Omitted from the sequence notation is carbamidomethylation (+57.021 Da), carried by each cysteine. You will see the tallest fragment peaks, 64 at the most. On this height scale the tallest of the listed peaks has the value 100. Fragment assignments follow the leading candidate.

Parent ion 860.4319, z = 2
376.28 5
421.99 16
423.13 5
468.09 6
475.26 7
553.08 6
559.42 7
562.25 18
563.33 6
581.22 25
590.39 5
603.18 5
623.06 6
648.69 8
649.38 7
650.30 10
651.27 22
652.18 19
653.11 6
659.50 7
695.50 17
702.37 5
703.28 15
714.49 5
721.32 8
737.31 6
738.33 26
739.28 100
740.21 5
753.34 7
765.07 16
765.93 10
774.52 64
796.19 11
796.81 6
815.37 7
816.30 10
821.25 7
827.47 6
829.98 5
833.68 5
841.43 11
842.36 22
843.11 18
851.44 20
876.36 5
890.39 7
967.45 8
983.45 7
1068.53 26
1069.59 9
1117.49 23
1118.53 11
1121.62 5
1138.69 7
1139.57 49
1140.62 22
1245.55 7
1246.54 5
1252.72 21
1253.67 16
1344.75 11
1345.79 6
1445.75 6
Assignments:
376.28  y3 +TKK
475.26  y4 +V
590.39  y5 +D
737.31  y6 +F
967.45  y8 +TE
1068.53  y9 +T
1139.57  y10 +A
1252.72  y11 +L
695.50  y12^2 +H
739.28  y13^2 +S
774.52  y14^2 +A
468.09  b5
581.22  b6 +L
753.34  b8 +AT
983.45  b10 +TE
1245.55  b12 +FD
1445.75  b14 +VT
1121.62  y10-18
851.44  precursor-18^2
1069.59  y9 iso1
1140.62  y10 iso1
1246.54  b12 iso1
1253.67  y11 iso1
Possible identities:
#1 GDASHLATTEFDVTKK (prob. 99%)
Formula: C74H118N20O27; Matched intensity: 52%; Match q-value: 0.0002; Measured neutral mass: 1718.849 Da; Residues the ladder does not order: G1-D2, T9-E10

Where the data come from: The sample was obtained from Chlamydomonas reinhardtii. Experimental condition: run type: fraction series; strain: UTEX 2337 (cell wall-less); material: whole cells; extract: nuclear extract (CelLytic PN kit); method: size exclusion fractionation (BioSep-SEC-s4000), Orbitrap Fusion; fraction: 14. Cleavage enzyme: trypsin. Low-resolution MS/MS; allow 0.5 m/z on fragment masses.